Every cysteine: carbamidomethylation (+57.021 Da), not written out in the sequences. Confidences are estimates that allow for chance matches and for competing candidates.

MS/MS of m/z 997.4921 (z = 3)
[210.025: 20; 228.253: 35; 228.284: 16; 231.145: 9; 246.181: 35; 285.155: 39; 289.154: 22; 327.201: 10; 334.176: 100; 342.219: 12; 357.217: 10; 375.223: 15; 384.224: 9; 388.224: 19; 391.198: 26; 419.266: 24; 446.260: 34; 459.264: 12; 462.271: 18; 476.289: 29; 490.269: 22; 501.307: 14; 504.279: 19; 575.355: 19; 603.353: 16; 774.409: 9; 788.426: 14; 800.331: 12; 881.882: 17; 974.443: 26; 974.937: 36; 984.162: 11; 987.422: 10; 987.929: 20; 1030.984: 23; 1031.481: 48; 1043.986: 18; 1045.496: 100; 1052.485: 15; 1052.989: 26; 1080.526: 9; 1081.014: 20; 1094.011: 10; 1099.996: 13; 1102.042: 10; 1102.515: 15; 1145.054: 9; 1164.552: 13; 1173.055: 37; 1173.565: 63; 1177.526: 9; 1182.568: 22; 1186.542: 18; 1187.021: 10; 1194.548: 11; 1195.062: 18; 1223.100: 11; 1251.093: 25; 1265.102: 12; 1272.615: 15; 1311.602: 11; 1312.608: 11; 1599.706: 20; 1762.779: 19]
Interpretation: not identified

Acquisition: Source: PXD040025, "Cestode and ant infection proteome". Origin (species): Temnothorax nylanderi. The study asks how the cestode Anomotaenia brevis changes its ant intermediate host Temnothorax nylanderi, which lives longer and changes behaviour and colour when infected. Haemolymph proteomes of infected ants and uninfected ants were compared to find parasite-secreted proteins and shifts in host proteins. Proteins were subjected to digestion with trypsin. Measured on Q Exactive HF (HCD).